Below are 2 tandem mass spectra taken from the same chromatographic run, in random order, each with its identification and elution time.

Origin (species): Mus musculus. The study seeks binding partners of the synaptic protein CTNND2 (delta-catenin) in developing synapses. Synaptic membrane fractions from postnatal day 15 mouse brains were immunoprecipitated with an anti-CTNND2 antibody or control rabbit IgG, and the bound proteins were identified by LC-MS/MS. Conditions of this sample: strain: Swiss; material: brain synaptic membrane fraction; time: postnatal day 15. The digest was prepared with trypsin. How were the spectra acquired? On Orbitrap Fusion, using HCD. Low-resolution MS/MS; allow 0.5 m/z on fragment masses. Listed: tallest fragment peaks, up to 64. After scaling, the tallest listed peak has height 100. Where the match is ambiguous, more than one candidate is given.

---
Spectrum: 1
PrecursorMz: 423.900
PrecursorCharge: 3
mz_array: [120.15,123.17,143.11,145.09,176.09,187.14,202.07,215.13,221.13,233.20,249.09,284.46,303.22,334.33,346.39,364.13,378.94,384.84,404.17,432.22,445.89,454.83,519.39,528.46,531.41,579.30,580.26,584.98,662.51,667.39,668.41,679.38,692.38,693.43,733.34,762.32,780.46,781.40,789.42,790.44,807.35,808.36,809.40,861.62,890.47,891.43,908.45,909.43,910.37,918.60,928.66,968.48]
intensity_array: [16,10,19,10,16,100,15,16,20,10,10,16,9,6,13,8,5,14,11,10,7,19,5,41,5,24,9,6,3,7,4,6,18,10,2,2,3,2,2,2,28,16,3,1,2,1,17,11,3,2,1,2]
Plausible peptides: {"TLFTDLFERK": "99%"}
Marked peaks:
187.14,a2+
528.46,y8++
807.35,y6+
579.30,y4+
454.83,y7++
692.38,y5+
908.45,y7+
120.15,imm F
808.36,y6+ 13C
215.13,b2+
346.39,b6++
404.17,y6++
909.43,y7+ 13C
432.22,y3+
693.43,y5+ 13C
303.22,y2+
580.26,y4+ 13C
445.89,y7-H2O++
334.33,a3+
584.98,y9++
519.39,y8-H2O++
890.47,y7-H2O+
789.42,y6-H2O+
891.43,y7-H2O+ 13C
RT (min): 68.4

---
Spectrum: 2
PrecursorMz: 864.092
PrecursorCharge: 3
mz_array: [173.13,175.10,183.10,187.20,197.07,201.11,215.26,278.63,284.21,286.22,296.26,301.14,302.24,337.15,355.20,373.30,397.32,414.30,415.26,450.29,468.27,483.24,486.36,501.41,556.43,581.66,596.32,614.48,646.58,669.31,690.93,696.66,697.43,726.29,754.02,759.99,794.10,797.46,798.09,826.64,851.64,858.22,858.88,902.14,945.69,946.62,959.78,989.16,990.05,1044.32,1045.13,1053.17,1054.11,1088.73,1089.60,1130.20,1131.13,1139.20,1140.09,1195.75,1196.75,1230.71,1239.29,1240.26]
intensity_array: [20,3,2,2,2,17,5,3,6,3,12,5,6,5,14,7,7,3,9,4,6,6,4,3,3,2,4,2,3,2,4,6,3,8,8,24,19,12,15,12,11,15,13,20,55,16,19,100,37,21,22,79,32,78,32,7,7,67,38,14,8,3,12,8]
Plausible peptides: {"ISITAQSSTDSAHESFTAAEGPARR": "99%"}
Marked peaks:
989.16,y19++
1053.17,y20++
1088.73,y21++
1139.20,y22++
945.69,y18++
759.99,y22+++
173.13,a2+
902.14,y17++
794.10,y15++
201.11,b2+
858.22,precursor-H2O+++
1195.75,y23++
1239.29,y24++
797.46,y23+++
296.26,b3-H2O+
826.64,y24+++
851.64,y16++
415.26,b4+
397.32,b4-H2O+
468.27,b5-H2O+
596.32,b6-H2O+
486.36,b5+
175.10,y1+
414.30,y8++
278.63,y5++
556.43,y5+
286.22,a3+
646.58,y12++
183.10,b2-H2O+
614.48,b6+
RT (min): 36.8